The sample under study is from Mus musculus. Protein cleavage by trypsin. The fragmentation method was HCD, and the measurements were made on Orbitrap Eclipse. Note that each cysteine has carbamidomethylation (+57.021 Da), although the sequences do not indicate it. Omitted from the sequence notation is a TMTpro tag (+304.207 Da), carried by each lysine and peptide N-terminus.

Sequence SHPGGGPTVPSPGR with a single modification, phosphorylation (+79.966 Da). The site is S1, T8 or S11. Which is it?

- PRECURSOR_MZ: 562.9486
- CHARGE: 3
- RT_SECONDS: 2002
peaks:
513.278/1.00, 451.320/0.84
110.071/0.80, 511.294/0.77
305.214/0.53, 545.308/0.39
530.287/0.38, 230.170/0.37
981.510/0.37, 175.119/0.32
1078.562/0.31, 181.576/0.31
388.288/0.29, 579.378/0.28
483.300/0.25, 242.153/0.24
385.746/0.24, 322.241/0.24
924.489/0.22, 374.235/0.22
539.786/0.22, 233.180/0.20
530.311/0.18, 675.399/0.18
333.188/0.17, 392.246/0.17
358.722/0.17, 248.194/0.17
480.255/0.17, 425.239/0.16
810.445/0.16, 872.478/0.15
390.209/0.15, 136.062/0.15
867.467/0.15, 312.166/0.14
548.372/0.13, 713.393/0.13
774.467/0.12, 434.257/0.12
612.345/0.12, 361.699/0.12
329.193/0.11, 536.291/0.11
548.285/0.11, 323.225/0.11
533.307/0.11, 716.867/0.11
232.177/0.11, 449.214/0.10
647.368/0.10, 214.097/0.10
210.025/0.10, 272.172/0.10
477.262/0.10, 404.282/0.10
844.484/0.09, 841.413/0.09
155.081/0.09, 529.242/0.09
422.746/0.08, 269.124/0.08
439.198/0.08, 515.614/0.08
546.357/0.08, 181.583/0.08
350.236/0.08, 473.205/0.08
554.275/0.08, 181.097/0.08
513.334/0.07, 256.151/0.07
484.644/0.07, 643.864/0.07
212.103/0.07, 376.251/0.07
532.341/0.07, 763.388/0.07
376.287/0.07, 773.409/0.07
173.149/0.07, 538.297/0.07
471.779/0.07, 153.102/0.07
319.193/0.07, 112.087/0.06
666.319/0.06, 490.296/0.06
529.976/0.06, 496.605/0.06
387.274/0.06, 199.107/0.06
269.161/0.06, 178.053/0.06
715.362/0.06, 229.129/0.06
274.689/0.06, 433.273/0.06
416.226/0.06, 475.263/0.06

Site = S1; peptide = S(+79.97)HPGGGPTVPSPGR. A fit to y10 at 924.489, y11 at 981.510 and y12 at 1078.562 is obtained with S1 and not with T8. A modification at S1 accounts for y5 at 513.278, y11 at 981.510 and y12 at 1078.562, whereas one at S11 does not.

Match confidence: 0.99
Fragment matches: imm H (110.071); imm R-17 (112.087); y1 (175.119); int. PGG (212.103); b2-98^2 (256.151); int. PGGG (269.124); cleaved tag (305.214); y3-17 (312.166); y3 (329.193); b4-98^2 (333.188); b5-98^2 (361.699); b6-98^2 (390.209); y4 (416.226); b6^2 (439.198); b2-98 (511.294); y5 (513.278); b8-18^2 (529.242); parent-98^3 (530.287); y12^2 (539.786); y6 (612.345); y7 (713.393); y8 (810.445); y9 (867.467); y10 (924.489); y11 (981.510); y12 (1078.562)